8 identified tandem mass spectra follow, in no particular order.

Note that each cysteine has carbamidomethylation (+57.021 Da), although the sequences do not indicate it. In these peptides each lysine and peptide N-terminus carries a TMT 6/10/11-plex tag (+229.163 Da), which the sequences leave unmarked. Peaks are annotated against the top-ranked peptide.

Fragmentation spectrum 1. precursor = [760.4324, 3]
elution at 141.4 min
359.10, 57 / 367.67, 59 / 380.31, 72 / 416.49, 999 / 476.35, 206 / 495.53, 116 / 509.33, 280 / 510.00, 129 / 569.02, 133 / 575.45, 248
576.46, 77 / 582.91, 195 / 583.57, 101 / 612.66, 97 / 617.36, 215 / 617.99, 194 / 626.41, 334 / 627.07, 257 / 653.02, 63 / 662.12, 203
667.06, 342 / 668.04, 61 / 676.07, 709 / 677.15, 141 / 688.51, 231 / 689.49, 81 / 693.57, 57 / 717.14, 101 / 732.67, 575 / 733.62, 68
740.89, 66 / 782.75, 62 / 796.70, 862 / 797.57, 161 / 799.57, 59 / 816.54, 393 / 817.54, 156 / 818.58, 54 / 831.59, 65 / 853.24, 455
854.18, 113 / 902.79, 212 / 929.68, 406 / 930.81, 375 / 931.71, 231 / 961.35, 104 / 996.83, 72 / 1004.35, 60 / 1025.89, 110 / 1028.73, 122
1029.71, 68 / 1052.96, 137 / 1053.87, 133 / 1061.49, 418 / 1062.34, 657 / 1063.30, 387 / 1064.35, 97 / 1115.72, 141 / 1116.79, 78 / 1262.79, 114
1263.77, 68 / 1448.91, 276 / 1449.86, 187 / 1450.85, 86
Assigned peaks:
y4: 476.35
y5 +V: 575.45
y6 +L: 688.51
y7 +Q: 816.54
y8 +L: 929.68
y9 +V: 1028.73
y10 +S: 1115.72
y11 +F: 1262.79
y13 +GE: 1448.91
y14++ +D: 782.75
y15++ +K: 961.35
b2++ +EK: 359.10
b3 +D: 831.59
b3++: 416.49
b5++ +GE: 509.33
b6++ +F: 582.91
b7++ +S: 626.41
b8++ +V: 676.07
b9++ +L: 732.67
b10++ +Q: 796.70
b11++ +L: 853.24
b12++ +V: 902.79
b14++ +GM: 996.83
y7-NH3: 799.57
b8-H2O++: 667.06
y5 13C: 576.46
y6 13C: 689.49
y7 13C: 817.54
y9 13C: 1029.71
y10 13C: 1116.79
y11 13C: 1263.77
y13 13C: 1449.86
Proposed peptides:
1) EKDGEFSVLQLVGMLR, probability 0.99
PTMs: only the fixed ones | Calculated monoisotopic mass: 2278.2761 Da | Matched intensity: 62% | Cleavages seen: 12 of 15

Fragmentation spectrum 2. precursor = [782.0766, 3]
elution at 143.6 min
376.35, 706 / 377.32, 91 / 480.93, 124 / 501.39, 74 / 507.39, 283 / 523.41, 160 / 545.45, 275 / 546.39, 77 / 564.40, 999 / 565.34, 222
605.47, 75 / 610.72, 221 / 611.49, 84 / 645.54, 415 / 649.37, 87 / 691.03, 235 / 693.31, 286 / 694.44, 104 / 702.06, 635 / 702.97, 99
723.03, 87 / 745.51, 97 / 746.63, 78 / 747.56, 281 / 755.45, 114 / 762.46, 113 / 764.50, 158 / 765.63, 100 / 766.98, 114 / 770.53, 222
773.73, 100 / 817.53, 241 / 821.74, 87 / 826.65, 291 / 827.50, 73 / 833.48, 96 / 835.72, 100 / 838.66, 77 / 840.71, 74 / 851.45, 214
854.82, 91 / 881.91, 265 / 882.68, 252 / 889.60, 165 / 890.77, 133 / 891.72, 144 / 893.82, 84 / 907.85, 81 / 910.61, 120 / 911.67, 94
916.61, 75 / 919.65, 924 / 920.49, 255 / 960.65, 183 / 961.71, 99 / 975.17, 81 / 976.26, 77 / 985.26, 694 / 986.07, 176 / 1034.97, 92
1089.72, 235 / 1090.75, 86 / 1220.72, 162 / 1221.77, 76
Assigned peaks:
y1 +K: 376.35
y2 +M: 507.39
y3 +G: 564.40
y6 +ASE: 851.45
b3 +SAL: 501.39
b6 +FQL: 889.60
b7 +A: 960.65
b8 +E: 1089.72
b8++: 545.45
b9 +M: 1220.72
b10++ +C: 691.03
b11++ +L: 747.56
b13++ +AS: 826.65
b15++ +EG: 919.65
b16++ +M: 985.26
y5-H2O: 762.46
y6-H2O: 833.48
b13-H2O++: 817.53
b15-H2O++: 910.61
y4 or y10++: 693.31
y1 13C: 377.32
y3 13C: 565.34
b7 13C: 961.71
b8 13C: 1090.75
b9 13C: 1221.77
Proposed peptides:
1) SALFQLAEMCLASEGMK, probability 0.99
PTMs: only the fixed ones | Calculated monoisotopic mass: 2343.2042 Da | Matched intensity: 57% | Cleavages seen: 11 of 16

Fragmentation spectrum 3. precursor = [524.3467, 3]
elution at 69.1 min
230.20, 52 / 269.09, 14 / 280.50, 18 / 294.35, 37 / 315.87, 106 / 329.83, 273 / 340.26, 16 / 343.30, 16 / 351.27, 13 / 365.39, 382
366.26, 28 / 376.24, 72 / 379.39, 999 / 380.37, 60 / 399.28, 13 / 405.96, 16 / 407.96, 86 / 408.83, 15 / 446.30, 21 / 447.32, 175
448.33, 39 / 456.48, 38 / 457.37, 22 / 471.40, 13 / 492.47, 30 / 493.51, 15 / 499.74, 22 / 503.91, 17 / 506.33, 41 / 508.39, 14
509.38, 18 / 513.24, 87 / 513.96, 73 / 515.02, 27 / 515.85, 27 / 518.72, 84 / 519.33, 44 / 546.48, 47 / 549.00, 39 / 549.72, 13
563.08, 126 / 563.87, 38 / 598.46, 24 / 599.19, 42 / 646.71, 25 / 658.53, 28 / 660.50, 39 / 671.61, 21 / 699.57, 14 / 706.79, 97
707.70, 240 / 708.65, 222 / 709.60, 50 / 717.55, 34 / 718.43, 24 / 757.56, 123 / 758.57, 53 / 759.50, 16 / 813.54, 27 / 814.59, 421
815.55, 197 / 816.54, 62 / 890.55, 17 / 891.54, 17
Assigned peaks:
y1 +K: 376.24
y2 +A: 447.32
y3 +V: 546.48
y4 +N: 660.50
y5 +G: 717.55
y6 +P: 814.59
y6++: 407.96
b2 +KA: 658.53
b2++: 329.83
b3 +V: 757.56
b3++: 379.39
b5++ +PG: 456.48
b6++ +N: 513.24
b7++ +V: 563.08
b8++ +A: 598.46
p-H2O+++: 518.72
y2 13C: 448.33
b3 13C: 758.57
y6 13C: 815.55
Proposed peptides:
1) KAVPGNVAK, probability 0.99
PTMs: only the fixed ones | Calculated monoisotopic mass: 1570.0175 Da | Matched intensity: 58% | Cleavages seen: 7 of 8

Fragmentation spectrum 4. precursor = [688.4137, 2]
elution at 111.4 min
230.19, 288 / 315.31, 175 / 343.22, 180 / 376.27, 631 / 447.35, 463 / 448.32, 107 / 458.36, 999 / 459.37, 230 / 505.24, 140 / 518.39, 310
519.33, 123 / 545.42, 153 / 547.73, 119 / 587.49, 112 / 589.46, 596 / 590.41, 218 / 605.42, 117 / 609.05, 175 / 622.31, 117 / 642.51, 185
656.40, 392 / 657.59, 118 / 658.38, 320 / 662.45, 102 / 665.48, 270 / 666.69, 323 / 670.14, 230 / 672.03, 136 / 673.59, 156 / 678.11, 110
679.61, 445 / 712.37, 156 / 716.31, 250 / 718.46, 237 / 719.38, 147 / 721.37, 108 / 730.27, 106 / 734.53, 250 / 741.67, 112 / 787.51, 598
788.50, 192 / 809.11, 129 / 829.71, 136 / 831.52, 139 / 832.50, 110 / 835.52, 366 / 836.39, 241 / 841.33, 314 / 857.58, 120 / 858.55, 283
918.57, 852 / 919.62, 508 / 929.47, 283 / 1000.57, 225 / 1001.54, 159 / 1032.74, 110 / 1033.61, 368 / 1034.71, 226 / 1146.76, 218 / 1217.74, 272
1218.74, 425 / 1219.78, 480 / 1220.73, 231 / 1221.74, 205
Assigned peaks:
y1 +K: 376.27
y2 +A: 447.35
y3 +A: 518.39
y4 +A: 589.46
y5 +E: 718.46
y6 +L: 831.52
y7 +S: 918.57
y8 +D: 1033.61
b1 +L: 343.22
b2 +D: 458.36
b3 +S: 545.42
b4 +L: 658.38
b5 +E: 787.51
b6 +A: 858.55
b7 +A: 929.47
b8 +A: 1000.57
a1: 315.31
p-H2O++: 679.61
y2 13C: 448.32
b2 13C: 459.37
y3 13C: 519.33
y4 13C: 590.41
b5 13C: 788.50
y7 13C: 919.62
b8 13C: 1001.54
y8 13C: 1034.71
Proposed peptides:
1) LDSLEAAAK, probability 0.99
PTMs: only the fixed ones | Calculated monoisotopic mass: 1374.8124 Da | Matched intensity: 54% | Cleavages seen: 8 of 8

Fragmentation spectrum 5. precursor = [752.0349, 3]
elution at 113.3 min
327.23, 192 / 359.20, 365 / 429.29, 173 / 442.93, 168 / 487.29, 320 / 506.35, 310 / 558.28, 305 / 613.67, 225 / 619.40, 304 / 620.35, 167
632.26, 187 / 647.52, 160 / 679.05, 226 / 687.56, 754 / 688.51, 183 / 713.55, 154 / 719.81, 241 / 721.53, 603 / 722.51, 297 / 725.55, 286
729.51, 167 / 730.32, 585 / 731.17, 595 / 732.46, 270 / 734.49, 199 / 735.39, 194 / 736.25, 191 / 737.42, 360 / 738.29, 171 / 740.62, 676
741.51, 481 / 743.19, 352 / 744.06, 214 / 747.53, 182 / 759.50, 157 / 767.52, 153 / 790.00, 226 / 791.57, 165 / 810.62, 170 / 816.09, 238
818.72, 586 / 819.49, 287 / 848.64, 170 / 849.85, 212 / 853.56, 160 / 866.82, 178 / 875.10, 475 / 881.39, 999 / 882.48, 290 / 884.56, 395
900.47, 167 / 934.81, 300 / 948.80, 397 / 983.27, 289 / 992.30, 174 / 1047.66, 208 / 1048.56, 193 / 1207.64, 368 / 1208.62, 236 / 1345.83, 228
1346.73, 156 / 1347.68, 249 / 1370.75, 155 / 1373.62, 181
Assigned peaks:
y3 +SPR: 359.20
y4 +F: 506.35
y5 +L: 619.40
y6 +Q: 747.53
y7++ +H: 442.93
y8 +Y: 1047.66
y11 +PND: 1373.62
y11++: 687.56
y12++ +C: 767.52
b3 +SGL: 487.29
b4 +A: 558.28
b5 +Y: 721.53
b6 +C: 881.39
b9 +PND: 1207.64
b10 +Y: 1370.75
b12++ +HQ: 818.72
b13++ +L: 875.10
b14++ +F: 948.80
b15++ +S: 992.30
y6-H2O: 729.51
y7 or y14++: 884.56
b5 13C: 722.51
b6 13C: 882.48
b9 13C: 1208.62
Proposed peptides:
1) SGLAYCPNDYHQLFSPR, probability 0.99
PTMs: only the fixed ones | Calculated monoisotopic mass: 2253.0840 Da | Matched intensity: 46% | Cleavages seen: 11 of 16

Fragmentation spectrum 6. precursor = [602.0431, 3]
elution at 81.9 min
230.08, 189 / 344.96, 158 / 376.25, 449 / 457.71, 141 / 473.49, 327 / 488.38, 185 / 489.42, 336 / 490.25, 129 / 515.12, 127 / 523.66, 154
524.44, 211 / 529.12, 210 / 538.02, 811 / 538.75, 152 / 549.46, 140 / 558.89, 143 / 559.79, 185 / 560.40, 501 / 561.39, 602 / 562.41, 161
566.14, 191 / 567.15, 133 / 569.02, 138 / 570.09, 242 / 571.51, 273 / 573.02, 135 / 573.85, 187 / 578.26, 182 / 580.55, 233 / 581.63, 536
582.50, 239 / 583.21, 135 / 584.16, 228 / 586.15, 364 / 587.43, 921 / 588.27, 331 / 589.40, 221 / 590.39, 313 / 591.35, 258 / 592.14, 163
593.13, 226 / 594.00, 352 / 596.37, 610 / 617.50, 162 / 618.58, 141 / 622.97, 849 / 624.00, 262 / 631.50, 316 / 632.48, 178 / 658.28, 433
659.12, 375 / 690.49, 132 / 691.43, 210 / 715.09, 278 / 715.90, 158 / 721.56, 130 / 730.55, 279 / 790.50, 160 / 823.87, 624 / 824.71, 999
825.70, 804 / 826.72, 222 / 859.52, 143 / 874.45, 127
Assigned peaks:
y1 +K: 376.25
y2 +L: 489.42
y3 +A: 560.40
y4 +A: 631.50
y5 +V: 730.55
y6 +E: 859.52
y8++ +QE: 558.89
b2++ +KT: 344.96
b4++ +QE: 473.49
b5++ +E: 538.02
b7++ +VA: 622.97
b8++ +A: 658.28
b9++ +L: 715.09
b1 or b6++: 587.43
p-H2O+++: 596.37
y2 13C: 490.25
Proposed peptides:
1) KTQEEVAALK, probability 0.99
PTMs: only the fixed ones | Calculated monoisotopic mass: 1803.1074 Da | Matched intensity: 35% | Cleavages seen: 7 of 9

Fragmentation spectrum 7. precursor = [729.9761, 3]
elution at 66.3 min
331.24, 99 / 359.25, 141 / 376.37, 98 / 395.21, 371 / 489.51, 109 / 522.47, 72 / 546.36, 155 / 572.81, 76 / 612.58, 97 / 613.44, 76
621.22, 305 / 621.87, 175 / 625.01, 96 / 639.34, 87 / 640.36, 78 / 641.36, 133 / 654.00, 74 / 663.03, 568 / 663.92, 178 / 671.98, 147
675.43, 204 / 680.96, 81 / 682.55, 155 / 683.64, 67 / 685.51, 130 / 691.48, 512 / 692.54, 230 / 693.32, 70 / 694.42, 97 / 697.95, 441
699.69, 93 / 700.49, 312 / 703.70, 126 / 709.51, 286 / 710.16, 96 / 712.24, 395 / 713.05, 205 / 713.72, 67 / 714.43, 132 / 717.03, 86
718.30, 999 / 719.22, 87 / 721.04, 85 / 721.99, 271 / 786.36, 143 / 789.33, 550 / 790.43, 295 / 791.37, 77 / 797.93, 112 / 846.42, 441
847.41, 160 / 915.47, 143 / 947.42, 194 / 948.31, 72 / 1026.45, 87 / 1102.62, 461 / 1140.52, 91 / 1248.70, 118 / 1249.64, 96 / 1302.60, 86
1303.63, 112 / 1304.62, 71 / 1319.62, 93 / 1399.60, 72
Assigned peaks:
y7: 789.33
y7++: 395.21
y8 +G: 846.42
y9 +T: 947.42
b7: 1026.45
b8 +N: 1140.52
b9++ +T: 621.22
b10++ +T: 671.98
b11 +G: 1399.60
b11++: 700.49
y11-H2O++: 572.81
y13-H2O++: 680.96
b10-H2O++: 663.03
b11-H2O++: 691.48
y7 13C: 790.43
y8 13C: 847.41
y9 13C: 948.31
Proposed peptides:
1) CSDMSSENTTGPPSSMDR, probability 0.90
PTMs: only the fixed ones | Calculated monoisotopic mass: 2186.9081 Da | Matched intensity: 37% | Cleavages seen: 5 of 17

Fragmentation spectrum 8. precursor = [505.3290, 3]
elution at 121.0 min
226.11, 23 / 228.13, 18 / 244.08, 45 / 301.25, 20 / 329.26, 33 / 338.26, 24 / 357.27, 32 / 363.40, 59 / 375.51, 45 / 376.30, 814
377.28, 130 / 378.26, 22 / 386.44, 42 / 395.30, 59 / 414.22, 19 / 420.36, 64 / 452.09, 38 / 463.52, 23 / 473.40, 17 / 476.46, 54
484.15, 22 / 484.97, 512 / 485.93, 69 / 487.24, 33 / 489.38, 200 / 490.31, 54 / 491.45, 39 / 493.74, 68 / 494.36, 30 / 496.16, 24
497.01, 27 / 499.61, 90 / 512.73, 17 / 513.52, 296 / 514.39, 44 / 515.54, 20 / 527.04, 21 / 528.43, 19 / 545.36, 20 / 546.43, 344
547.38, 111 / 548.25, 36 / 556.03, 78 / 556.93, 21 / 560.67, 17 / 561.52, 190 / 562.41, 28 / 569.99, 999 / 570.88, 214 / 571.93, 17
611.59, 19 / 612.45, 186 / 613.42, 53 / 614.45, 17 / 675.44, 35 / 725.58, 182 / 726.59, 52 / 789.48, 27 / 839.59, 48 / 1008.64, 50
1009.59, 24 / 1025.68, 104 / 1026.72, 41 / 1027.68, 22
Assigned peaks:
y1 +K: 376.30
y2 +I: 489.38
y3 +G: 546.43
y4 +E: 675.44
y4++: 338.26
y5 +N: 789.48
y5++: 395.30
b1 +A: 301.25
b4 +VIV: 612.45
b5 +L: 725.58
b5++: 363.40
b6 +N: 839.59
b6++: 420.36
b7++ +E: 484.97
b8 +G: 1025.68
b9++ +I: 569.99
b8-NH3: 1008.64
b8++ or b3: 513.52
p-H2O+++: 499.61
y1 13C: 377.28
y2 13C: 490.31
y3 13C: 547.38
b4 13C: 613.42
b5 13C: 726.59
b8-NH3 13C: 1009.59
b8 13C: 1026.72
Proposed peptides:
1) AVIVLNEGIK, probability 0.99
PTMs: only the fixed ones | Calculated monoisotopic mass: 1512.9645 Da | Matched intensity: 75% | Cleavages seen: 7 of 9

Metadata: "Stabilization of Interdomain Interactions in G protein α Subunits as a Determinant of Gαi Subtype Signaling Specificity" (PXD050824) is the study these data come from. In terms of species, the sample is from Homo sapiens. Proteolytic enzyme: trypsin. Instrument: Orbitrap Fusion, CID. Fragment tolerance: 0.5 m/z.